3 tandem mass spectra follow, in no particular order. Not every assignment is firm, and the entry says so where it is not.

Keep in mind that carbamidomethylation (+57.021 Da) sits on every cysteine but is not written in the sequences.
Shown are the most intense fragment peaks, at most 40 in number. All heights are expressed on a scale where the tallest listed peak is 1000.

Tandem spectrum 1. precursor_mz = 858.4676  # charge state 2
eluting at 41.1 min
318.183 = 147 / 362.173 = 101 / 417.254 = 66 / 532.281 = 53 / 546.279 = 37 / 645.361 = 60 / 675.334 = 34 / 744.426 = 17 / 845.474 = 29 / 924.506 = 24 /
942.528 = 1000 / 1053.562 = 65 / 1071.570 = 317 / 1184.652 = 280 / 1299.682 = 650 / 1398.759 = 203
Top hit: AVFVDLEPTVID(me)EVR
Probability correct: 0.40
Lower-ranked matches: AVFVDLEPTVIDE(me)VR (confidence 0.40); AVFVDLEPTVIDEVR(me) (confidence 0.05)
The site of the modification is ambiguous.
Annotation (top candidate):
318.183 = 147 [b3] / 362.173 = 101 [int FVD] / 417.254 = 66 [b4] / 532.281 = 53 [b5] / 546.279 = 37 [?] / 645.361 = 60 [b6] / 675.334 = 34 [?] / 744.426 = 17 [y6] / 845.474 = 29 [y7] / 924.506 = 24 [y8-H2O] /
942.528 = 1000 [y8] / 1053.562 = 65 [b10-H2O] / 1071.570 = 317 [b10] / 1184.652 = 280 [b11] / 1299.682 = 650 [y11] / 1398.759 = 203 [y12]

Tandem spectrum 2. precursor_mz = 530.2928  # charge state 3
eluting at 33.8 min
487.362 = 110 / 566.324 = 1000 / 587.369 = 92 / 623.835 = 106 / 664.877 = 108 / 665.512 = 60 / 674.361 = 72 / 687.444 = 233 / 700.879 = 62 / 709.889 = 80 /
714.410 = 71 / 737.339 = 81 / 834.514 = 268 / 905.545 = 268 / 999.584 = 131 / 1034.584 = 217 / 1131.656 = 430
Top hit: GLATDPEAFAELKVK
Probability correct: 0.99
Mods: none | Intensity explained: 86% | Bond coverage: 9 of 14 | Specificity: one end was not made by the enzyme
Annotation:
487.362 = 110 [y4] / 566.324 = 1000 [y10++] / 587.369 = 92 [?] / 623.835 = 106 [y11++] / 664.877 = 108 [?] / 665.512 = 60 [?] / 674.361 = 72 [y12++] / 687.444 = 233 [y6] / 700.879 = 62 [y13-H2O++] / 709.889 = 80 [y13++] /
714.410 = 71 [?] / 737.339 = 81 [b8-H2O] / 834.514 = 268 [y7] / 905.545 = 268 [y8] / 999.584 = 131 [?] / 1034.584 = 217 [y9] / 1131.656 = 430 [y10]

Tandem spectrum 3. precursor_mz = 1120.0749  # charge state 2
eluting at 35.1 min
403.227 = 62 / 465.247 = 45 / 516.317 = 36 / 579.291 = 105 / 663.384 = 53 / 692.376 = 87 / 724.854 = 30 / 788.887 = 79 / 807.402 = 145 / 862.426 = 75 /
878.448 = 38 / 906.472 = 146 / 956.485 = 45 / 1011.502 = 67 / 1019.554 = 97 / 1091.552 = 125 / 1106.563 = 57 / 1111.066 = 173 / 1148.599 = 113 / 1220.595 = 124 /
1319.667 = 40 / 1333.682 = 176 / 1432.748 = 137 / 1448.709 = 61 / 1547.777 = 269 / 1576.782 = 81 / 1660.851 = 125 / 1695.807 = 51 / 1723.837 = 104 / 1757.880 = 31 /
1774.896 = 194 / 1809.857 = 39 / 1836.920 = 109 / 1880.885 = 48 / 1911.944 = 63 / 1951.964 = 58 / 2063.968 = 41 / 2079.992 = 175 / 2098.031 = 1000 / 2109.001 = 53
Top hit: IKVLQAQDDIVNAM(ox)KDQAAK with an aluminium ion in place of three protons (+23.958 Da) (unlocalised)
Probability correct: 0.40
Annotation:
403.227 = 62 [?] / 465.247 = 45 [?] / 516.317 = 36 [?] / 579.291 = 105 [?] / 663.384 = 53 [?] / 692.376 = 87 [?] / 724.854 = 30 [?] / 788.887 = 79 [?] / 807.402 = 145 [y7] / 862.426 = 75 [?] /
878.448 = 38 [y8] / 906.472 = 146 [?] / 956.485 = 45 [?] / 1011.502 = 67 [b18++] / 1019.554 = 97 [?] / 1091.552 = 125 [y10] / 1106.563 = 57 [?] / 1111.066 = 173 [p-H2O++] / 1148.599 = 113 [b10] / 1220.595 = 124 [?] /
1319.667 = 40 [y12] / 1333.682 = 176 [?] / 1432.748 = 137 [b13] / 1448.709 = 61 [?] / 1547.777 = 269 [?] / 1576.782 = 81 [?] / 1660.851 = 125 [?] / 1695.807 = 51 [?] / 1723.837 = 104 [?] / 1757.880 = 31 [?] /
1774.896 = 194 [?] / 1809.857 = 39 [?] / 1836.920 = 109 [?] / 1880.885 = 48 [y17-H2O] / 1911.944 = 63 [?] / 1951.964 = 58 [?] / 2063.968 = 41 [?] / 2079.992 = 175 [?] / 2098.031 = 1000 [?] / 2109.001 = 53 [y19-NH3]

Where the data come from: Biological source: Arabidopsis thaliana. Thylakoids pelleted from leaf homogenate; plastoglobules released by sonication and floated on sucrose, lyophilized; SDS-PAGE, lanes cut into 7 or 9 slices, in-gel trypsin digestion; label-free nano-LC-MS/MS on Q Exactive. Protein cleavage by trypsin. Data acquired on Q Exactive.